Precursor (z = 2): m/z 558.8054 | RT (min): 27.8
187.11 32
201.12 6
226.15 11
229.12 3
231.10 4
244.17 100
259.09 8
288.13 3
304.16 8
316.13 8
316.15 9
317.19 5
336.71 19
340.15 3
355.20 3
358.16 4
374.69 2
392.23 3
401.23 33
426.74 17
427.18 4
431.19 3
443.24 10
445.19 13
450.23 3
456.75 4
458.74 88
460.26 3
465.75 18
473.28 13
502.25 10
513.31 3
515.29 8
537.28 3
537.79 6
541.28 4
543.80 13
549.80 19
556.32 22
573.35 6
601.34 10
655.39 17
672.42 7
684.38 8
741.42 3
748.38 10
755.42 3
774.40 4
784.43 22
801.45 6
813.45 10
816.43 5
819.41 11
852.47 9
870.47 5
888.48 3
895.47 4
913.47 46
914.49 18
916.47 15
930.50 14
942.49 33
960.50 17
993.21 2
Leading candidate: SVEEVLRER
Certainty: high, 99%
Mods: none
Error: +2.5 ppm
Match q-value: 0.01
Protein: MICOS complex subunit MIC12 (CTHT_0051960, G0SDJ0)
Protein positions: 305-313
Organism: Chaetomium thermophilum
Measured neutral mass: 1115.596 Da
Fragment ions: 304.16: y2, 460.26: y3, 573.35: y4, 672.42: y5, 336.71: y5^2, 801.45: y6, 401.23: y6^2, 930.50: y7, 465.75: y7^2, 515.29: y8^2, 187.11: b2, 316.15: b3, 445.19: b4, 813.45: b7, 942.49: b8, 443.24: y3-17, 556.32: y4-17, 655.39: y5-17, 784.43: y6-17, 392.23: y6-18^2, 913.47: y7-17, 456.75: y7-18^2, 427.18: b4-18, 549.80: precursor-18^2, 229.12: internal VE, 231.10: internal EE-28, 259.09: internal EE, 340.15: internal VEE-18, 358.16: internal VEE
Likely also present: LSPAM[Oxidation]QGVAAR, charge 2, m/z 558.79; its peaks: 201.12: b2, 317.19: y3, 473.28: y5, 601.34: y6, 748.38: y7, 819.41: y8, 916.47: y9

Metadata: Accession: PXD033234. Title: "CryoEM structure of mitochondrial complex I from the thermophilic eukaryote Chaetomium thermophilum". Source species: Thermochaetoides thermophila. Mitochondrial complex I was purified from the thermophilic fungus Chaetomium thermophilum for a cryo-EM structure study. A single proteomic run checks the protein composition of the purified complex. The protease used was trypsin. For these measurements the instrument was Orbitrap Fusion Lumos and fragmentation was done by HCD.